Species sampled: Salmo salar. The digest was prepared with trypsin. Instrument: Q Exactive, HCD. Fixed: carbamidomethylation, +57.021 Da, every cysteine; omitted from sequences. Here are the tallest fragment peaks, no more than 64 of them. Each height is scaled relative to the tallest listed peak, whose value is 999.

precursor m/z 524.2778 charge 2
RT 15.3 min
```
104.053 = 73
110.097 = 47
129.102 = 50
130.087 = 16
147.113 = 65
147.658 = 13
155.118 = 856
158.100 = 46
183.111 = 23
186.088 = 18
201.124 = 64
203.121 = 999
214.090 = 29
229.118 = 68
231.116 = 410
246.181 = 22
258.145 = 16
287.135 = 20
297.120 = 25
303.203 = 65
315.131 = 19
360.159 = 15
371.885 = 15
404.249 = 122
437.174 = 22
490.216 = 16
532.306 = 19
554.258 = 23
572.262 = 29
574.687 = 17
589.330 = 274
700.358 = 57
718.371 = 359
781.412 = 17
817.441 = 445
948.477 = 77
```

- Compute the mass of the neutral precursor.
  Take the m/z, subtract 1.00728, multiply what remains by 2, and you get 1046.541 Da.

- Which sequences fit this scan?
  - VMVEGQTGVK - 99%

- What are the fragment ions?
  104.053 [imm(M)], 129.102 [y1-H2O], 130.087 [y1-NH3], 147.113 [y1], 186.088 [int. GQ], 201.124 [int. VE-CO], 203.121 [a2], 229.118 [int. VE], 231.116 [b2], 246.181 [y2], 258.145 [y5-NH3²⁺], 287.135 [int. GQT], 297.120 [int. EGQ-H2O], 303.203 [y3], 315.131 [int. EGQ], 360.159 [int. MVE], 404.249 [y4], 532.306 [y5], 589.330 [y6], 700.358 [y7-H2O], 718.371 [y7], 817.441 [y8], 948.477 [y9]

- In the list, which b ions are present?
  b2.

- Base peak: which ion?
  m/z 203.121 corresponds to a2, i.e. the first 2 residues (VM), charge 1+, minus CO.

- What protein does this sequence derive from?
  Apolipoprotein B-100 (LOC106571178, A0A1S3M854), residues 125 to 134.

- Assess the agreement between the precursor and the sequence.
  By calculation the m/z is 524.2788, which means an error of -1.9 ppm.